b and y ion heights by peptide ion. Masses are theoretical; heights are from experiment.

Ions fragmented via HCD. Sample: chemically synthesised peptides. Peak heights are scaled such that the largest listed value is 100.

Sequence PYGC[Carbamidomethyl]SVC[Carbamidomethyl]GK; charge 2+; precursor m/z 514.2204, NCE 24
767.317 100% "y7"
930.381 48% "y8"
261.123 32% "b2"
364.165 12% "y3"
550.265 9% "y5"
710.296 7% "y6"
204.134 7% "y2"
318.145 6% "b3"
465.694 5% "y8^2"
478.175 4% "b4"
824.307 3% "b7"
463.233 3% "y4"
147.113 2% "y1"
664.276 2% "b6"
565.208 1% "b5"
881.328 1% "b8"
355.652 1% "y6^2"
384.162 1% "y7^2"

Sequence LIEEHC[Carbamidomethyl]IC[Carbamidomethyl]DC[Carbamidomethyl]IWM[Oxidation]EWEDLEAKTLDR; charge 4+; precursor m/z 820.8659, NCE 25
919.425 100% "y14^2"
826.385 61% "y13^2"
613.286 42% "y14^3"
752.868 39% "y12^2"
665.765 24% "b10^2"
688.346 23% "y11^2"
1018.763 16% "y23^3"
1443.607 14% "b11"
227.175 14% "b2"
1056.457 13% "y24^3"
1330.522 12% "b10"
975.967 11% "y15^2"
895.434 10% "b7"
595.307 9% "y10^2"
815.347 8% "b12^2"
585.750 8% "b9^2"
1170.492 7% "b9"
504.278 7% "y4"
175.119 7% "y1"
1113.496 6% "y17^2"
722.307 6% "b11^2"
1055.982 5% "y16^2"
650.980 5% "y15^3"
703.410 5% "y6"
473.272 5% "y8^2"
782.350 4% "b6"
832.452 4% "y7"
796.010 4% "y18^3"
704.324 3% "y16^3"
888.864 3% "b13^2"
1055.465 3% "b8"
945.536 3% "y8"
632.373 3% "y5"
530.785 3% "y9^2"
551.259 3% "y13^3"
997.773 3% "b23^3"
1193.511 3% "y18^2"
352.208 3% "y6^2"
1189.606 2% "y10"
528.236 2% "b8^2"
403.230 1% "y3"

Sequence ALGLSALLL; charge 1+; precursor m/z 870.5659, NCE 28
626.387 100% "b7"
513.303 97% "b6"
442.266 25% "b5"
739.471 24% "b8"
242.150 16% "b3"
355.234 13% "b4"
245.186 9% "y2"
185.128 6% "b2"

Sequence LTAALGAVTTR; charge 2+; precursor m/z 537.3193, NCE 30
604.341 100% "y6"
859.500 48% "y9"
717.425 43% "y7"
788.462 29% "y8"
357.213 25% "b4"
215.139 18% "b2"
547.320 12% "y5"
476.283 10% "y4"
960.547 9% "y10"
377.214 7% "y3"
286.176 7% "b3"
470.297 4% "b5"
359.216 4% "y7^2"
175.119 4% "y1"
276.167 2% "y2"
430.253 1% "y9^2"
598.356 1% "b7"
480.777 1% "y10^2"
394.735 1% "y8^2"
527.319 1% "b6"
697.424 1% "b8"

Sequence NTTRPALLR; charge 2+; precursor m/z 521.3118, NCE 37
569.377 100% "y5"
175.119 81% "y1"
754.421 37% "b7"
867.505 21% "b8"
216.098 18% "b2"
473.247 16% "b4"
641.337 11% "b6"
285.192 10% "y5^2"
413.767 7% "y7^2"
288.203 6% "y2"
472.324 5% "y4"
401.287 4% "y3"
464.290 4% "y8^2"
363.243 3% "y6^2"
321.172 2% "b6^2"
317.146 1% "b3"
377.714 1% "b7^2"
725.478 1% "y6"
434.256 1% "b8^2"

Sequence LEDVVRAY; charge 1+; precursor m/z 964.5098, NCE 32
607.356 100% "y5"
358.161 73% "b3"
712.399 41% "b6"
722.383 40% "y6"
457.229 36% "b4"
243.134 14% "b2"
783.436 11% "b7"
508.288 10% "y4"
409.219 9% "y3"
556.298 7% "b5"
851.426 3% "y7"
253.118 2% "y2"
182.081 1% "y1"

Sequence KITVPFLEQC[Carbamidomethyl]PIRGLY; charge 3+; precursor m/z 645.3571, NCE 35
182.081 100% "y1"
718.425 93% "y6"
686.424 34% "b6"
878.455 34% "y7"
442.302 26% "b4"
799.508 20% "b7"
1006.514 15% "y8"
508.288 12% "y4"
1135.556 11% "y9"
359.716 10% "y6^2"
242.186 10% "b2"
295.165 9% "y2"
820.453 9% "b14^2"
539.355 7% "b5"
746.884 6% "y12^2"
621.372 6% "y5"
928.550 5% "b8"
1056.609 5% "b9"
439.731 4% "y7^2"
343.234 4% "b3"

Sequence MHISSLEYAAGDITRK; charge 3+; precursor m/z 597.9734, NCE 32
798.381 100% "b7"
689.394 95% "y6"
760.431 87% "y7"
147.113 61% "y1"
269.107 58% "b2"
831.468 56% "y8"
994.532 38% "y9"
380.719 32% "y7^2"
961.445 27% "b8"
762.407 27% "y14^2"
382.191 22% "b3"
705.865 21% "y13^2"
669.339 19% "b6"
517.346 15% "y4"
416.238 14% "y8^2"
562.291 13% "y10^2"
497.769 12% "y9^2"
399.694 12% "b7^2"
345.201 12% "y6^2"
404.262 11% "y3"
556.255 11% "b5"
516.745 10% "b9^2"

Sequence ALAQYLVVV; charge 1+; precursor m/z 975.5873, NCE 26
759.440 100% "b7"
660.372 81% "b6"
547.287 53% "b5"
858.508 41% "b8"
384.224 19% "b4"
185.128 5% "b2"
256.166 4% "b3"
592.370 3% "y5"
720.429 3% "y6"
217.155 3% "y2"

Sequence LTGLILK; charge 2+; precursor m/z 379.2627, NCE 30
498.329 100% "b5"
644.434 96% "y6"
215.139 89% "b2"
543.386 76% "y5"
147.113 62% "y1"
260.197 35% "y2"
272.160 21% "b3"
373.281 15% "y3"
385.245 12% "b4"

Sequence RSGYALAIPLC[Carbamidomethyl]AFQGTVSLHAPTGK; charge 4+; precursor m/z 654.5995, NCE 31
719.383 100% "b7"
892.462 66% "y17^2"
595.310 60% "y17^3"
832.468 55% "b8"
648.346 31% "b6"
787.393 29% "y15^2"
402.235 28% "y4"
360.195 19% "b7^2"
535.262 16% "b5"
473.272 12% "y5"
1067.584 12% "y11"
810.447 10% "y8"
671.859 9% "y13^2"
707.378 9% "y14^2"
610.331 8% "y6"
843.935 7% "y16^2"
324.677 6% "b6^2"
1195.643 4% "y12"
598.325 4% "y12^2"
1342.711 4% "y13"
909.515 4% "y9"
633.005 4% "y18^3"
723.415 4% "y7"
534.296 4% "y11^2"
147.113 3% "y1"
416.737 3% "b8^2"
1413.749 3% "y14"
455.261 3% "y9^2"
204.134 3% "y2"
1010.563 3% "y10"
305.669 3% "y6^2"
405.727 2% "y8^2"
464.225 2% "b4"
949.004 2% "y18^2"
525.265 2% "y15^3"
791.419 2% "y23^3"
465.264 2% "b9^2"
562.959 2% "y16^3"
305.182 2% "y3"
1573.779 1% "y15"
268.135 1% "b5^2"